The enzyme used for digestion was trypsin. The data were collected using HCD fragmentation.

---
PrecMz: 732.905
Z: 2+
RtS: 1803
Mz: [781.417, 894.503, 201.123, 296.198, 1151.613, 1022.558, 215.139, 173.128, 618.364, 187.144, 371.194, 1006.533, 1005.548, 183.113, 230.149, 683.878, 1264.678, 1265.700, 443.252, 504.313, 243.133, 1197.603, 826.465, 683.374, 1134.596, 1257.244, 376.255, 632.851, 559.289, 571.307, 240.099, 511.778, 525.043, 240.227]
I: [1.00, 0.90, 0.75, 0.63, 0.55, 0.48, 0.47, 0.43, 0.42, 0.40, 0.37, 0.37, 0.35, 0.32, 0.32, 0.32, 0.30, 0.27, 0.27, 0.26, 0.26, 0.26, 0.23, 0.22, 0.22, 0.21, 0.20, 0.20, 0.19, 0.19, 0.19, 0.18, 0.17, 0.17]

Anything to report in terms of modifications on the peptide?
Nope.

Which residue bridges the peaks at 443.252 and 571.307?
Gap: 128.055 | Match: glutamine (Q) | Residue mass: 128.059

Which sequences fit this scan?
  VTLEQLYNGATKK (secure)

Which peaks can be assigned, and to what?
a2 173.128
b2-H2O 183.113
internal TL-CO 187.144
b2 201.123
internal TL 215.139
internal TK 230.149
internal LE 243.133
b3-H2O 296.198
internal LEQ 371.194
y3 376.255
b4 443.252
y5 504.313
y9^2 511.778
b5 571.307
y6 618.364
y11^2 632.851
y12^2 683.374
y12^2 13C 683.878
y7 781.417
y8 894.503
y9-NH3 1005.548
y9 1022.558
y10-NH3 1134.596
y10 1151.613
y11 1264.678

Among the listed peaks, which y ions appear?
y3, y5, y6, y7, y8, y9, y10, y11 and y12.

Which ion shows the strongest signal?
It is y7 at m/z 781.417: the last 7 residues (YNGATKK), charge 1+.

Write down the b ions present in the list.
b2, b4 and b5.